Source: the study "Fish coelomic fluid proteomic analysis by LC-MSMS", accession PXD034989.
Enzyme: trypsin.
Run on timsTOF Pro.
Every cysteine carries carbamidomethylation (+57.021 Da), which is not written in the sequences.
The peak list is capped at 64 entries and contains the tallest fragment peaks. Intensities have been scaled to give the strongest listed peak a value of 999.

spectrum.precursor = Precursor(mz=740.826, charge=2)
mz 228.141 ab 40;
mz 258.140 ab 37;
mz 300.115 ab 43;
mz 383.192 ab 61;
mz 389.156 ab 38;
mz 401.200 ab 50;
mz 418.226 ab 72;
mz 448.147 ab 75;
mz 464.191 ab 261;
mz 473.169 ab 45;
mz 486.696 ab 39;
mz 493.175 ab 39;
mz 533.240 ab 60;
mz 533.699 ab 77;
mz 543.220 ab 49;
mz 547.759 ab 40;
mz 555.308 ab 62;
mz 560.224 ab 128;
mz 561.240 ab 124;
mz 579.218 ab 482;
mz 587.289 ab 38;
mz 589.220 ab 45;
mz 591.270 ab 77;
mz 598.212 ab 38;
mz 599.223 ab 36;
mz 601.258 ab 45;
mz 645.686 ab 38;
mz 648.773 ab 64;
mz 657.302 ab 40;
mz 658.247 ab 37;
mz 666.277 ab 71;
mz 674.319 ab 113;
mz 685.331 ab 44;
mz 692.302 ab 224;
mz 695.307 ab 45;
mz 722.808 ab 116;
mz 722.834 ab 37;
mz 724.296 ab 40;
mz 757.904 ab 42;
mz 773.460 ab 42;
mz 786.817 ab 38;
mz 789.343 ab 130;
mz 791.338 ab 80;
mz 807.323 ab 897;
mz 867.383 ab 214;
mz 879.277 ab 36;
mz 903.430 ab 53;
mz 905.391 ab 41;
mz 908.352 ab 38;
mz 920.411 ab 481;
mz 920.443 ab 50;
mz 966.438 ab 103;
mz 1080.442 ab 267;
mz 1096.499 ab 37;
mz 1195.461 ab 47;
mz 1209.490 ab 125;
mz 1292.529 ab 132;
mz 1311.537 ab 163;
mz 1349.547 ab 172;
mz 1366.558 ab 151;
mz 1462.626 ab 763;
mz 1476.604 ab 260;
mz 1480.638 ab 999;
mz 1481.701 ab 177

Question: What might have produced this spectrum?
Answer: IGTECIDIDECR
Est. probability: 99%
Alternatives: nothing close

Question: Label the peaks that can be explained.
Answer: 1480.638 = prec | 807.323 = y6 | 579.218 = y4 | 920.411 = y7 | 1080.442 = y8 | 464.191 = y3 | 692.302 = y5 | 1349.547 = y11-H2O | 1292.529 = y10-H2O | 789.343 = b7 | 1209.490 = y9 | 674.319 = b6 | 448.147 = internal GTEC | 383.192 = b4-H2O | 401.200 = b4 | 543.220 = b5-H2O

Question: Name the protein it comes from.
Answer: EGF containing fibulin extracellular matrix protein 2a (EFEMP2, A0A674D3H3, Salmo trutta), residues 158 to 169.